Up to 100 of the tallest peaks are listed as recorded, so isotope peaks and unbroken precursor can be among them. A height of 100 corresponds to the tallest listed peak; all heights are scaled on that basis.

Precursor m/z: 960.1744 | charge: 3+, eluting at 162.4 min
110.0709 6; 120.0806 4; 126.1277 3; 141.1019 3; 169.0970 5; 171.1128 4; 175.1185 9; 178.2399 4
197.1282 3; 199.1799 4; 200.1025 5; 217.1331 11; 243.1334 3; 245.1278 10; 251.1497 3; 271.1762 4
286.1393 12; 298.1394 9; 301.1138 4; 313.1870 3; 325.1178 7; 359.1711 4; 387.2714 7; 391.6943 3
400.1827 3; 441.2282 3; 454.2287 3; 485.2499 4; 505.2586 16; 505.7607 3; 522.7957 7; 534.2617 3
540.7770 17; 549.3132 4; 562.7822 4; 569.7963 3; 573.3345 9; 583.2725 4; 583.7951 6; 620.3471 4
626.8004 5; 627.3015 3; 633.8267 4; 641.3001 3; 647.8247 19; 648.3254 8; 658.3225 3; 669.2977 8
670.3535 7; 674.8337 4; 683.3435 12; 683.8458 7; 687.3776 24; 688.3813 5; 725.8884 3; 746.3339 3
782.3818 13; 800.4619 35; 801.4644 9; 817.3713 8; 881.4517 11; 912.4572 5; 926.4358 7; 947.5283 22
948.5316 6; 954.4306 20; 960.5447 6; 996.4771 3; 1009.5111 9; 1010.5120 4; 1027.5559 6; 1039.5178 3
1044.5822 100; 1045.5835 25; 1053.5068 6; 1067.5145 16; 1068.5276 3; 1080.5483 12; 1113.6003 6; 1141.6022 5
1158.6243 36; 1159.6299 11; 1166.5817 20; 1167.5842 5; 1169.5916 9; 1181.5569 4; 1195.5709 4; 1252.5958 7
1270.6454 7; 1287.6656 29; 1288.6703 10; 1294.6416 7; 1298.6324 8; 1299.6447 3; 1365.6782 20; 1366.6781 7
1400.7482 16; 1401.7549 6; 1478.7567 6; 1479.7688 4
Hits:
* LGDPAEYAHLVQAIIENPFINGEVIR [confident, 99%]
Mods: none | Molecular formula: C131H204N34O39 | Share of listed intensity explained: 77% | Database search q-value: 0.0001 | Order not fixed by the main ion series: L1-G2, P4-A5, G22-E23, V24-I25
What each peak is: 110.0709: Imm-H | 120.0806: Imm-F | 126.1277: reporter | 141.1019: int PA-CO | 169.0970: int PA | 171.1128: b2 | 175.1185: y1 | 200.1025: int QA | 217.1331: int PF-CO | 243.1334: int IE | 245.1278: int PF | 251.1497: int HL | 271.1762: y2-NH3 | 286.1393: b3 | 298.1394: int PAE | 301.1138: int NGE | 313.1870: int QAI | 359.1711: int NPF | 387.2714: y3 | 400.1827: int NGEV | 454.2287: b5 | 485.2499: int YAHL | 522.7957: y9^2+ | 534.2617: b10^2+ | 573.3345: y5 | 583.2725: b6 | 583.7951: b11^2+ | 647.8247: b12^2+ | 648.3254: b12^2+ isotope | 658.3225: int PFINGE | 669.2977: int PAEYAH | 670.3535: y6-NH3 | 674.8337: b13-NH3^2+ | 683.3435: b13^2+ | 683.8458: b13^2+ isotope | 687.3776: y6 | 688.3813: y6 isotope | 746.3339: b7 | 800.4619: y7 | 801.4644: y7 isotope | 817.3713: b8 | 926.4358: a9 | 947.5283: y8 | 948.5316: y8 isotope | 954.4306: b9 | 1027.5559: y9-NH3 | 1039.5178: a10 | 1044.5822: y9 | 1045.5835: y9 isotope | 1067.5145: b10 | 1141.6022: y10-NH3 | 1158.6243: y10 | 1159.6299: y10 isotope | 1166.5817: b11 | 1167.5842: b11 isotope | 1270.6454: y11-NH3 | 1287.6656: y11 | 1288.6703: y11 isotope | 1294.6416: b12 | 1365.6782: b13 | 1366.6781: b13 isotope | 1400.7482: y12 | 1401.7549: y12 isotope | 1478.7567: b14 | 1479.7688: b14 isotope

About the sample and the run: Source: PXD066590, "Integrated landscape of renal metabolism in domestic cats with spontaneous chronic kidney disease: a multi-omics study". The sample under study is from Felis catus. Sample conditions: material: kidney medulla. The protease here was trypsin. Instrument | Orbitrap Fusion Lumos.